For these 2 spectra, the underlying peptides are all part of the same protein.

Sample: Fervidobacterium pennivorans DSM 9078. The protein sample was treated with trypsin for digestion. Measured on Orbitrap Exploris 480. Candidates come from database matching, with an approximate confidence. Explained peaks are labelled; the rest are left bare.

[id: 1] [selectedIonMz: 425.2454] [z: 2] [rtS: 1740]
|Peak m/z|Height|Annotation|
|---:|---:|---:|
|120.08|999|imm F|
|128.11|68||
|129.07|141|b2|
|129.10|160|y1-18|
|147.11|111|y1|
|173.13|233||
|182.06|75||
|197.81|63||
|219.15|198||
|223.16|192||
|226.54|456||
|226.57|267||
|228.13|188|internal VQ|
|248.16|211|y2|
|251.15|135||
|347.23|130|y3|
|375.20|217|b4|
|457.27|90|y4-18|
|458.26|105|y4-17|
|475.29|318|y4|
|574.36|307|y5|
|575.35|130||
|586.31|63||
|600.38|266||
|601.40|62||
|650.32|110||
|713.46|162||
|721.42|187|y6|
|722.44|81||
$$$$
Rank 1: GAFVQVTK (prob. 99%)

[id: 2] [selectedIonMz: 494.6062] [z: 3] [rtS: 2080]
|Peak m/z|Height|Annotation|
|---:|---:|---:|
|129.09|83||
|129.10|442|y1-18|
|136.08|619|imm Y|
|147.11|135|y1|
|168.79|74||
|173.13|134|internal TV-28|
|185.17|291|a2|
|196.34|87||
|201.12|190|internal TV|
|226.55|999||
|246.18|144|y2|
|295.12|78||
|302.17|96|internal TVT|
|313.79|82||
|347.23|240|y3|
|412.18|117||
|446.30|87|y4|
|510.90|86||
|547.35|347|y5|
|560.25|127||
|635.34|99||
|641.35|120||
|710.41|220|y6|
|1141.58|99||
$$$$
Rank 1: LVKEGNMYTVTVK (prob. 99%)

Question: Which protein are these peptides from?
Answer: ABC-type dipeptide transport system, periplasmic component (Ferpe_1462, H9UDD8).

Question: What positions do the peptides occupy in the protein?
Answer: LVKEGNMYTVTVK (77-89), GAFVQVTK (206-213).

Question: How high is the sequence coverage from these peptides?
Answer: They account for 21 of the protein's 604 residues (3%).